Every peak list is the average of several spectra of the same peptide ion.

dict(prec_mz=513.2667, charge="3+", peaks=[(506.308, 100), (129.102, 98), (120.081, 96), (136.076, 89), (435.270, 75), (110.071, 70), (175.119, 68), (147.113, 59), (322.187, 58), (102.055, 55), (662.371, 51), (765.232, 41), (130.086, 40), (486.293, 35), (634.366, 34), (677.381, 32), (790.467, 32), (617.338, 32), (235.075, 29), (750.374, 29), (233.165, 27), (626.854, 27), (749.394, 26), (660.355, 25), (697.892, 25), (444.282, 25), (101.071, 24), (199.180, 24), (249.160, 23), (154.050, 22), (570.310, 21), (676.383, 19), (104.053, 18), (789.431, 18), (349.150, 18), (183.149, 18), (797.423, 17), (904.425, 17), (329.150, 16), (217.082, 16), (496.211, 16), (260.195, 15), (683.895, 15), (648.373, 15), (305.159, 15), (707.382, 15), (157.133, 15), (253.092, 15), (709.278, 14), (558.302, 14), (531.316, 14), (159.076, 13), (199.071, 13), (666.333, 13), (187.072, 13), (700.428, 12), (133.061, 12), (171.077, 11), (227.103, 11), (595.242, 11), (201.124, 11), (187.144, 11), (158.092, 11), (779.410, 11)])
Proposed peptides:
- KTTLSEEDQALFR | 99%
Elemental formula: C66H108N18O24; Explained intensity: 36%; Backbone bonds with an ion: 9 of 12; Source protein: Ribosome rescue factor SmrB (smrB, P0A8B2); Location: 4-16; Organism: Escherichia coli
Explained peaks: imm. Q 101.071, imm. E 102.055, imm. F 120.081, y1-NH3 158.092, y1 175.119, y2-NH3 305.159, y2 322.187, y3 435.270, b4 444.282, y4 506.308, b5 531.316, y5-NH3 617.338, y5 634.366, b6 660.355, y6 749.394, b8 904.425

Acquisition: Organism: Escherichia coli. For these spectra the fragmentation method was HCD.